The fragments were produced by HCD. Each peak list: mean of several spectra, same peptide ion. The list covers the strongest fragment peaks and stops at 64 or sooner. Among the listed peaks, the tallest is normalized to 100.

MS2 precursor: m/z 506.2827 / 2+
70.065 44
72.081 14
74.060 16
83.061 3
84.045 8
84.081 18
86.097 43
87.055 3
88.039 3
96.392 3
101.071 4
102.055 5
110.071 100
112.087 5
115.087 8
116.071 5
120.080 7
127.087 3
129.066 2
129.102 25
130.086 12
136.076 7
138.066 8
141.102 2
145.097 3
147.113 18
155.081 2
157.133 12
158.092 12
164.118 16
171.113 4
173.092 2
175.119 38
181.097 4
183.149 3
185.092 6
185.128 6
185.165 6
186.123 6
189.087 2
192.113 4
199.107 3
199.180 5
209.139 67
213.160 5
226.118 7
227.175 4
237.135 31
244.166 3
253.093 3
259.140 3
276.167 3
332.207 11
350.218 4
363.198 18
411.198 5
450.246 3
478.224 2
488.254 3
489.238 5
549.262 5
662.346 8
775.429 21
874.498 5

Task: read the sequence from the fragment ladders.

Precursor (2+) at m/z 506.2827: neutral mass 1010.551 Da.

Here is the y series, read from the C-terminus and starting from water plus a proton (19.018):
y1 175.119: +156.101 = R
y2 276.167: +101.048 = T
y3 363.198: +87.031 = S
y4 478.224: +115.026 = D
y5 549.262: +71.038 = A
y6 662.346: +113.084 = L/I
y7 775.429: +113.083 = L/I
y8 874.498: +99.069 = V
Gap from the last y ion to MH+: 137.06 = H

b series, N-terminal end first, starting from the mass of a proton (1.007):
b2 237.135: +236.128 = a gap, perhaps H + V
b3 350.218: +113.083 = L/I

Matched peptide: HVILADSTR. Calculated mass: 1010.551 Da. Note that the steps do not separate L from I.

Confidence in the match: confident, 99%
Assigned peaks:
ion	m/z
imm(V)	72.081
imm(T)	74.060
imm(L/I)	86.097
imm(D)	88.039
imm(H)	110.071
imm(R-17)	112.087
internal LA-28	157.133
y1-17	158.092
y1	175.119
internal LA	185.128
internal VI-28	185.165
internal ST	189.087
internal IL-28	199.180
a2	209.139
internal VI	213.160
internal IL	227.175
b2	237.135
y2-17	259.140
y2	276.167
b3-18	332.207
b3	350.218
y3	363.198
y4	478.224
y5	549.262
y6	662.346
y7	775.429
y8	874.498